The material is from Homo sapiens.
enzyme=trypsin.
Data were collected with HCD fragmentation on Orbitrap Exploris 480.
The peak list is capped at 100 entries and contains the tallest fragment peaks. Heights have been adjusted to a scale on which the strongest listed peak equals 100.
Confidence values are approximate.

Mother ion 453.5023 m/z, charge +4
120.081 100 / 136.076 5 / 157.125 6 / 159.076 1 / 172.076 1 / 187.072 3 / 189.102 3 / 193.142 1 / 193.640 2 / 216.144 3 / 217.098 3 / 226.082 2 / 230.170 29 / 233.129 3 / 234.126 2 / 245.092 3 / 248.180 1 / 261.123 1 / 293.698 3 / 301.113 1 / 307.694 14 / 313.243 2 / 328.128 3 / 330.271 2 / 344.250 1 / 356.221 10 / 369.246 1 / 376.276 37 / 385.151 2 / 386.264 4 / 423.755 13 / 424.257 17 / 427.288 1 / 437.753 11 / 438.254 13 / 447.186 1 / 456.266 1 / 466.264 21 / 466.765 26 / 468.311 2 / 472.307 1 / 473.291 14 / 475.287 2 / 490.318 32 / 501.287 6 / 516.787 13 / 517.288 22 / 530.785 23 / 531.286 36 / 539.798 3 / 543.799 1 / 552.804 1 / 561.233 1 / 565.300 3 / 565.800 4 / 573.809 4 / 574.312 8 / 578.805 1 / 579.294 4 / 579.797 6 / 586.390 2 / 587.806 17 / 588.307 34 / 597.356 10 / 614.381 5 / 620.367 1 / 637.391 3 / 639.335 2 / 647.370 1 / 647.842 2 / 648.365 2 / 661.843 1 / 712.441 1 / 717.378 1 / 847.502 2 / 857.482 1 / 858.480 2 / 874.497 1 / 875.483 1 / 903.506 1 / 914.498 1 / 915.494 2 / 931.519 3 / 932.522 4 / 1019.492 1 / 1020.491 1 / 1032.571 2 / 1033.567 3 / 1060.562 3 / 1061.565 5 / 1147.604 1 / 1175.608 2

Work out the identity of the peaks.
imm(F) at 120.081; y1 at 376.276; y2 at 490.318; intact tag at 230.170; b7^2 at 530.785; b6^2 at 466.264; b8^2 at 587.806; b3^2 at 307.694; y2-17 at 473.291; b5^2 at 437.753; b4^2 at 356.221; b3-17 at 597.356; b3 at 614.381; imm(Y) at 136.076; b8-17^2 at 579.294; GE internal at 187.072; b6 at 931.519; b7 at 1060.562; PY-28 internal at 233.129; y3 at 637.391; b2-17 at 468.311; a7 at 1032.571; b1^2 at 193.640; a3 at 586.390; b6-17 at 914.498; b8-18^2 at 578.805; y2-18 at 472.307; b5 at 874.497; PYGEN internal at 561.233; GE-28 internal at 159.076; GEN internal at 301.113; EPYG internal at 447.186; y3-17 at 620.367; PY internal at 261.123

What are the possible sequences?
{"[TMT6plex]-RVEPYGENFNK[TMT6plex]": 0.99}

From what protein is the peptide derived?
Apolipoprotein A-IV (APOA4, P06727), residues 306 to 316.

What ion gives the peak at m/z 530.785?
The peak at m/z 530.785 is assigned to b7^2, which represents the first 7 residues (RVEPYGE), charge 2+.

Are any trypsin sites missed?
Missed cleavage count: 1; located after R1.